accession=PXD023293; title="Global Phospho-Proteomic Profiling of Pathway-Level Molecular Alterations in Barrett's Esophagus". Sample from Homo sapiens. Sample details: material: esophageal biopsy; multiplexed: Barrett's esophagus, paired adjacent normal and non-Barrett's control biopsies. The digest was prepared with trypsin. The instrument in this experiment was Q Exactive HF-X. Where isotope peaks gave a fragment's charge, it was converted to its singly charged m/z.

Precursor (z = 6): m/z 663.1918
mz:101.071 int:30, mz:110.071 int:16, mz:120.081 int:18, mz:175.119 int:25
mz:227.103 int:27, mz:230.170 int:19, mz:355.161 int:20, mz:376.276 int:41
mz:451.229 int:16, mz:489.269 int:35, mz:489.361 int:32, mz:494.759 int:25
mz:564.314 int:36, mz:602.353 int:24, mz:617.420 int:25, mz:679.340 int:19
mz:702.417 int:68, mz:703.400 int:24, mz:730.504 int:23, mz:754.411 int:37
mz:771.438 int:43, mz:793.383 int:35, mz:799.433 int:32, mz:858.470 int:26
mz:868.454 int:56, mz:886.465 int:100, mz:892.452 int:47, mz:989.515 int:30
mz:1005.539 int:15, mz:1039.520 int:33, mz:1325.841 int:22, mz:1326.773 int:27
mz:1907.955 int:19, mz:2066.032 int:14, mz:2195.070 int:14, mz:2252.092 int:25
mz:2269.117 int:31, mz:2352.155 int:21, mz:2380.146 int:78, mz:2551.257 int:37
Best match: (tmt)-HLEQQEGQLEHLEHQEGQLGLPEQQVLQLK(tmt)
Posterior probability: 90%
Modifications: a TMT 6/10/11-plex tag on the N-terminus and a TMT 6/10/11-plex tag on K30 | Molecular formula: C168[13C]8H283N47[15N]2O55 | Calculated monoisotopic mass: 3973.1063 Da | Precursor error: +0.2 ppm | Intensity explained: 32% | Bonds covered: 8 of 29 | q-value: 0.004 | Neutral mass: 3973.107 Da | Residues whose order the peaks leave open: H1-Q15, L19-V26
Ions assigned:
376.28,y1
489.36,y2
617.42,y3
730.50,y4
2066.03,b15
2195.07,b16
2252.09,b17
2380.15,b18
892.45,b13-NH3++
2352.16,a18
355.16,int PEQ
101.07,immonium Q
110.07,immonium H
230.17,whole tag